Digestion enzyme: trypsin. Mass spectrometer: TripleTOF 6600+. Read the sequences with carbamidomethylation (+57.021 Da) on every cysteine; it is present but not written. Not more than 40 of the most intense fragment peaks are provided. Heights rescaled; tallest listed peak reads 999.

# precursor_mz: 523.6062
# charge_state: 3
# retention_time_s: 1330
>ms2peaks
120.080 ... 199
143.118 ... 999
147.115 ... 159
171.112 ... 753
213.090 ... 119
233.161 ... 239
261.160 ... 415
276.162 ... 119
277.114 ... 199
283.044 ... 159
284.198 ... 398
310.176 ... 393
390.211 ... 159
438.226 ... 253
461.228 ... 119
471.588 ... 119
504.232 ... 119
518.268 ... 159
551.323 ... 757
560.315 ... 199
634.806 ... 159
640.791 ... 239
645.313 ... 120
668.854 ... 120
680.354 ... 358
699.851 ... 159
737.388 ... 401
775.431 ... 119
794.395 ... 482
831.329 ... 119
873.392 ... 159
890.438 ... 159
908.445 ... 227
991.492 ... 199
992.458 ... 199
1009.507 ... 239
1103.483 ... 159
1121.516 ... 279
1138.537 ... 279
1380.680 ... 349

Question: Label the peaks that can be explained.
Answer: 120.080 = Imm-F; 143.118 = a2+; 147.115 = y1+; 171.112 = b2+; 261.160 = internal IF; 276.162 = y4++; 284.198 = b3+; 310.176 = y2+; 438.226 = y3+; 551.323 = y4+; 560.315 = b5+; 634.806 = y11-NH3++; 680.354 = y5+; 699.851 = y12++; 737.388 = y6+; 794.395 = y7+; 890.438 = y8-H2O+; 908.445 = y8+; 991.492 = y9-H2O+; 992.458 = y9-NH3+; 1009.507 = y9+; 1121.516 = y10-NH3+; 1138.537 = y10+; 1380.680 = y12-H2O+

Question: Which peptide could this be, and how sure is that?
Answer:
  AVIFETNGGELQYK (confidence 90%)

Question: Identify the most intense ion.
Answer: The peak at m/z 143.118 comes from a2+, that is, the first 2 residues (AV), charge 1+, minus CO.